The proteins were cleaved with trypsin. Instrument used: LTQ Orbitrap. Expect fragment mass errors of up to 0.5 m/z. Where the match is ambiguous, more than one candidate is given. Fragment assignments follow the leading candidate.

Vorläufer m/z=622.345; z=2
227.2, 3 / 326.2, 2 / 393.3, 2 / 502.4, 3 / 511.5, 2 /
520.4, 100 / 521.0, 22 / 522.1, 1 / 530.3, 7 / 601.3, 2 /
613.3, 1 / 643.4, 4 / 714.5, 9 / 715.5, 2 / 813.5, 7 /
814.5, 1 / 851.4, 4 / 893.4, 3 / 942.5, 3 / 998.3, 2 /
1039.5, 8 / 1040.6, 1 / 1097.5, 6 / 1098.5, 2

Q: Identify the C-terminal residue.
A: Lysine [K].

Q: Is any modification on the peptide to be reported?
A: No, there is none to report.

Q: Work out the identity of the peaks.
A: y3 at 393.3, y5 at 643.4, y7 at 813.5, y8 at 942.5, y9 at 1039.5, y9 2+ at 520.4, b6 at 601.3, b8 at 851.4, b9 at 998.3, b10 at 1097.5, a5 at 502.4, y6 or b7 at 714.5, y7 isotope at 814.5, y9 isotope at 1040.6, b10 isotope at 1098.5

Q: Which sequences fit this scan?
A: GFPEVALHFVK
Estimated probability: 99%

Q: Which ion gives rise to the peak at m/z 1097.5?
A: The identity of the m/z 1097.5 peak is b10: the first 10 residues (GFPEVALHFV), charge 1+.

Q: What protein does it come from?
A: Coatomer subunit alpha-1 (Os03g0711400, Q9AUR8), residues 635 to 645; number of other genes with the same peptide: 2.

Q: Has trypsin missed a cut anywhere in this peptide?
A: Zero missed sites.

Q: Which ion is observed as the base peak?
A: The peak at m/z 520.4 is assigned to y9 2+, which represents the last 9 residues (PEVALHFVK), charge 2+.